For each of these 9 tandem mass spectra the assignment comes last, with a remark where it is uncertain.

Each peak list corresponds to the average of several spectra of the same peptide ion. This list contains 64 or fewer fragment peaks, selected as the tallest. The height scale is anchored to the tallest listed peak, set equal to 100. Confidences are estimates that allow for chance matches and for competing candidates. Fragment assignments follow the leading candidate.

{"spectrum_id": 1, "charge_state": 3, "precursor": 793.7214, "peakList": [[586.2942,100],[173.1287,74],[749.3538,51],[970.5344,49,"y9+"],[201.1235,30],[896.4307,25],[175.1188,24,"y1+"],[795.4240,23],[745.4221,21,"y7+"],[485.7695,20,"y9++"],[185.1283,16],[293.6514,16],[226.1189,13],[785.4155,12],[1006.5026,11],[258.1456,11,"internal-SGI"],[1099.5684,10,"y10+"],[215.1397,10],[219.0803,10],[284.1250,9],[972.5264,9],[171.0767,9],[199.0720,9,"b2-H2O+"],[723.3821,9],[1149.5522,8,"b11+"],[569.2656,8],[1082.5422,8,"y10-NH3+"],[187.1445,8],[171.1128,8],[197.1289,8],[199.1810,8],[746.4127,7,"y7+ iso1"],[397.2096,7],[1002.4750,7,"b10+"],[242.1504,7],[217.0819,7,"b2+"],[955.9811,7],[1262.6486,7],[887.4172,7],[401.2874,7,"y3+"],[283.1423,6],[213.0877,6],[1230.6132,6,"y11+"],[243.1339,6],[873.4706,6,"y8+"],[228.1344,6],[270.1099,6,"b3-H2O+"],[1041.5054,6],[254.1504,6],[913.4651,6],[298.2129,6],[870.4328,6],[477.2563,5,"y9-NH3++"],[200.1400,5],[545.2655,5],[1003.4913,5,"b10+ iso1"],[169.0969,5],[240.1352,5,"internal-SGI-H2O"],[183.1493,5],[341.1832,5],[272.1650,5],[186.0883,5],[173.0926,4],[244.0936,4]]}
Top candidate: DTASGIETLNFMEPQSAADLIR
Confidence: very likely
Elemental formula: C101H163N27O37S; Backbone bonds with an ion: 9 of 21; From protein: Flagellar motor switch protein FliG (fliG, P0ABZ1); Protein's organism: Escherichia coli

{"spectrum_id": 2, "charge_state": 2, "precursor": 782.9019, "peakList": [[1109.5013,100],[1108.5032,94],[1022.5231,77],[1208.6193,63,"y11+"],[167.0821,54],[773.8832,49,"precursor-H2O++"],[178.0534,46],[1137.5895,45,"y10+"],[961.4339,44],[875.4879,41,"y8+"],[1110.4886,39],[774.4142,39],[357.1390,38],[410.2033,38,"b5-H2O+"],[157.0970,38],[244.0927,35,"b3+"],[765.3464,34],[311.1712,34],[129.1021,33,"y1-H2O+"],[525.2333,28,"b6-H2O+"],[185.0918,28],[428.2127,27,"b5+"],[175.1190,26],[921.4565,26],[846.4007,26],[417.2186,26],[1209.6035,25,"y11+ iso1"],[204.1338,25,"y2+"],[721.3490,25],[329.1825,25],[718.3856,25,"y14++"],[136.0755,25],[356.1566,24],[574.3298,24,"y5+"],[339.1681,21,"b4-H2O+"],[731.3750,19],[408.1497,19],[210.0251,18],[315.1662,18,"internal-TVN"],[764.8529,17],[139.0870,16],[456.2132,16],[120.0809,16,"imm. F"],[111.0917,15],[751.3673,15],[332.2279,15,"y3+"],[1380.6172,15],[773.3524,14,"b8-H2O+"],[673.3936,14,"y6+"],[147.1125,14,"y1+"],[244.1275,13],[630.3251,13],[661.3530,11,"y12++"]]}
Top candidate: EGGLADFTTVNQKGK
Confidence: near certain
Elemental formula: C67H109N19O24; Backbone bonds with an ion: 10 of 14

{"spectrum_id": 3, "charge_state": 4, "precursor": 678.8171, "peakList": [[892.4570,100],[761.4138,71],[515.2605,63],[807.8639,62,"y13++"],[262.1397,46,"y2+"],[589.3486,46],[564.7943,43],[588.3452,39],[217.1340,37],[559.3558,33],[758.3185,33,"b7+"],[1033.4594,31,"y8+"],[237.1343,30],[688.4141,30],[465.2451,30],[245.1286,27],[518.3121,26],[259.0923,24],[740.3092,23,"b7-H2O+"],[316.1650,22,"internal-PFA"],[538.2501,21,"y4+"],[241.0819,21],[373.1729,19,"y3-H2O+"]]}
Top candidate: EAEEELGIAGVPFAEHGQFYFEDK
Confidence: toss-up

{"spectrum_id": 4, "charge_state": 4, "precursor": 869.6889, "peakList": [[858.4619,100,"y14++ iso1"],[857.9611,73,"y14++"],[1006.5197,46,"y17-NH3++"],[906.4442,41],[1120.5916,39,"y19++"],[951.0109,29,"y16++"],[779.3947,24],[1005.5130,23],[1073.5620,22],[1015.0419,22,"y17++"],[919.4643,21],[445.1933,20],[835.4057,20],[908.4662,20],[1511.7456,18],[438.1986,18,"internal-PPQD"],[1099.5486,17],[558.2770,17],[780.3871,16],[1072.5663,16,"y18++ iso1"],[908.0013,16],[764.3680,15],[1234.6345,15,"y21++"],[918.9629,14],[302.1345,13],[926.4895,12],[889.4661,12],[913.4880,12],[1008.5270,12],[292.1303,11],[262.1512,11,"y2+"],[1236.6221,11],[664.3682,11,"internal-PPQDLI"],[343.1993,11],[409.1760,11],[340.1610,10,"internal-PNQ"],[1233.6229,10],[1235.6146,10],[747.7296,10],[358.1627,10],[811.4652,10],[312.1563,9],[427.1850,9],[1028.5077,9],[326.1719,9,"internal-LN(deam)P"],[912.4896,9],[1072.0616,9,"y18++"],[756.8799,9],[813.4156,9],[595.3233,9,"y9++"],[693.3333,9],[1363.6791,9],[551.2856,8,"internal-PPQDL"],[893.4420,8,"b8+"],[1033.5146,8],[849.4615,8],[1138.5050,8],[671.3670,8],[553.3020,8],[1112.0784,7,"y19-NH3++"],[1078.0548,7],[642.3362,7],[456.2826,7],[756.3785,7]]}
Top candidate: DNPPQDLIDLN(deam)PNQSVPTLVDRELTLWESR
Confidence: very likely
Elemental formula: C151H239N41O53; Backbone bonds with an ion: 9 of 29; From protein: Stringent starvation protein A (sspA, P0ACA3); Protein's organism: Escherichia coli

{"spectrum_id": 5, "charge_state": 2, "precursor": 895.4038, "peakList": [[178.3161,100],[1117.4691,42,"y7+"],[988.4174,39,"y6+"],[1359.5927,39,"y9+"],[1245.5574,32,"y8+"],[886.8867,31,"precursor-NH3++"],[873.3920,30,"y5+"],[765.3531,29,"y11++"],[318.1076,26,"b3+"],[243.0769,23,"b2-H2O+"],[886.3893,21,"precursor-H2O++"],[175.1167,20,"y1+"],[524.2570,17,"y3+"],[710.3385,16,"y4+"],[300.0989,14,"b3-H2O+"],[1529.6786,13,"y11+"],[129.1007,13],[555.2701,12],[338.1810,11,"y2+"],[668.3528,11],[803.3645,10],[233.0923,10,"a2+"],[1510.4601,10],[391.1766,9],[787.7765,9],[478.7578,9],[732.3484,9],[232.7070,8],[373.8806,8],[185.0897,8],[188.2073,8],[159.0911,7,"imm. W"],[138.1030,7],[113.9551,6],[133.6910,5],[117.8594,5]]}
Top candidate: EMGLNKEDYWWYR
Confidence: near certain
Elemental formula: C83H112N20O23S; Backbone bonds with an ion: 11 of 12; From protein: Asparagine--tRNA ligase (asnS, P0A8M0); Protein's organism: Escherichia coli

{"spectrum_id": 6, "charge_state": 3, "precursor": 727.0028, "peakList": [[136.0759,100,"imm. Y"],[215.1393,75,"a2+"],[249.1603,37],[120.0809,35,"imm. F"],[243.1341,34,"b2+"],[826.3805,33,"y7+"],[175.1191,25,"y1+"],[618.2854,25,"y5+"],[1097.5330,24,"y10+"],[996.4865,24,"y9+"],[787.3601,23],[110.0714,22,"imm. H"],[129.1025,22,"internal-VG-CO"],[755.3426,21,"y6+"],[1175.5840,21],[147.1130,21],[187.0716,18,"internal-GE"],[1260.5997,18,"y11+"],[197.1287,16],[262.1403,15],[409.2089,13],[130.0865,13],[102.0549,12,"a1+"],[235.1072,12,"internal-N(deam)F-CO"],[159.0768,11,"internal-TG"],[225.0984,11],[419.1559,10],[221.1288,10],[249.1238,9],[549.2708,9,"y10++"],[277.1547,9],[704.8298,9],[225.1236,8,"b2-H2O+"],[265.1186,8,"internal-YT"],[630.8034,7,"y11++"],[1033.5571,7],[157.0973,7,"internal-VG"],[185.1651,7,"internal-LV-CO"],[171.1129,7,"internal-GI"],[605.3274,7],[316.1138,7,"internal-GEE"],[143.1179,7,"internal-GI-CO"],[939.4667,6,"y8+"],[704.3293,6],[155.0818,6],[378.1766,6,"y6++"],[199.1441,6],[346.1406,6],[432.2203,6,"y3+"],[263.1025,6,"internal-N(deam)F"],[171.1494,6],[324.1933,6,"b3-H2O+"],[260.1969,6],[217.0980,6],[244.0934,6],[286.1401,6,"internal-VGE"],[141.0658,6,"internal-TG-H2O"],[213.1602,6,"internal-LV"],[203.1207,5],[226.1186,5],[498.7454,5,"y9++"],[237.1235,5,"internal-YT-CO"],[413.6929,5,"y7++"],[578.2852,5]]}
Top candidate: ELVGEEN(deam)FYTGIAHGEQER
Confidence: near certain
Elemental formula: C94H139N25O35; Backbone bonds with an ion: 10 of 18; From protein: NADH-quinone oxidoreductase subunit G (nuoG, P33602); Protein's organism: Escherichia coli

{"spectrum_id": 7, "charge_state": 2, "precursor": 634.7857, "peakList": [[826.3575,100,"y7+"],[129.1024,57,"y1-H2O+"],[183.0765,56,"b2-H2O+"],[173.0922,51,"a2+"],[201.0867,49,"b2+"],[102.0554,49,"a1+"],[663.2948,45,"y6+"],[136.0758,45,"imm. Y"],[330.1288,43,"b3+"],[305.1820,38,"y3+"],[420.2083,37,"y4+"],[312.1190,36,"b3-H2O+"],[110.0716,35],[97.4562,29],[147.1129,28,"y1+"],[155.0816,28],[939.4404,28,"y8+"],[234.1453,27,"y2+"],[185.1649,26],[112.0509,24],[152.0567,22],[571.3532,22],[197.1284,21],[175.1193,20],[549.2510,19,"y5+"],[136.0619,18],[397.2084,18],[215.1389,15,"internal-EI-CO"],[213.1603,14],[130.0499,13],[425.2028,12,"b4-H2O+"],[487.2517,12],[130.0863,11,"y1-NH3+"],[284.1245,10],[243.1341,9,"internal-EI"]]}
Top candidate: EAEIYNEN(deam)ASK
Confidence: very likely
Elemental formula: C53H81N13O23; Backbone bonds with an ion: 9 of 10; From protein: Flavohemoprotein (hmp, P24232); Protein's organism: Escherichia coli

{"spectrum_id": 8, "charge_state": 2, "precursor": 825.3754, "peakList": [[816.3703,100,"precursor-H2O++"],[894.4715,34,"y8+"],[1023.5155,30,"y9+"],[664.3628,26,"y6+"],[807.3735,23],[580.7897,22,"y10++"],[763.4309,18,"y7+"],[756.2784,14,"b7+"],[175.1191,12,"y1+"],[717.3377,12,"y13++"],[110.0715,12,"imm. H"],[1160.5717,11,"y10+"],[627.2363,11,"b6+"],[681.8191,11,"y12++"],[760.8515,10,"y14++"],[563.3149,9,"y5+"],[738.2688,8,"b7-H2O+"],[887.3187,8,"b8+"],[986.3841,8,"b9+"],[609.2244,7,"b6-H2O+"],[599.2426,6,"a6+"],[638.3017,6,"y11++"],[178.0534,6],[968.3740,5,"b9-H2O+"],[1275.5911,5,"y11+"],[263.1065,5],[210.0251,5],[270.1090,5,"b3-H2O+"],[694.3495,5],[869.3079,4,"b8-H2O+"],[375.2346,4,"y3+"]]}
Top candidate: ESASDHEMVTSTSLR
Confidence: near certain
Elemental formula: C65H108N20O28S; Backbone bonds with an ion: 12 of 14

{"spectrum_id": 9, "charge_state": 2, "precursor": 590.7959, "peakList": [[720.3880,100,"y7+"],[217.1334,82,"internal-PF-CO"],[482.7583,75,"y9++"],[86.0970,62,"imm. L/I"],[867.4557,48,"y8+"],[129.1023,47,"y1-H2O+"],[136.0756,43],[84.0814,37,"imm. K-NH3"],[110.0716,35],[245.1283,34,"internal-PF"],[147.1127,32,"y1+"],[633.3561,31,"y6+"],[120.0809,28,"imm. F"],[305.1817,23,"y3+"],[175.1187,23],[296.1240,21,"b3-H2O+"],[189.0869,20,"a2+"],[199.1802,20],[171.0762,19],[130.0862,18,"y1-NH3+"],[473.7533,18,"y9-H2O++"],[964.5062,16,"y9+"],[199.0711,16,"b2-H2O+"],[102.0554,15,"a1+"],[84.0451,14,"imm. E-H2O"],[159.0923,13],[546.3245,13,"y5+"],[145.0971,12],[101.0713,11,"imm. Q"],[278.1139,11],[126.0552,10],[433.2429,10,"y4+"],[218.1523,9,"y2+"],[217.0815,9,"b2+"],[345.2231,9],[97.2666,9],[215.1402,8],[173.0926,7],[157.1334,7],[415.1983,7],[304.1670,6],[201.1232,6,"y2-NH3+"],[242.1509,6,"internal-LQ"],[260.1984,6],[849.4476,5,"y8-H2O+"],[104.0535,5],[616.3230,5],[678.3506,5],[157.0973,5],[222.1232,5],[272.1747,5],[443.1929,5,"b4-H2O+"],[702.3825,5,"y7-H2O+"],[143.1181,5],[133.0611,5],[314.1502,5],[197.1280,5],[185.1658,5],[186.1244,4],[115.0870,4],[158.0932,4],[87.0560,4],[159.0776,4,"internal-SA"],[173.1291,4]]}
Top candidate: ESPFSSLQSAK
Confidence: near certain
Elemental formula: C51H81N13O19; Backbone bonds with an ion: 9 of 10; From protein: Uncharacterized protein YicS (yicS, Q2M7X4); Protein's organism: Escherichia coli

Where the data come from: Biological source: Escherichia coli. The fragmentation method was HCD.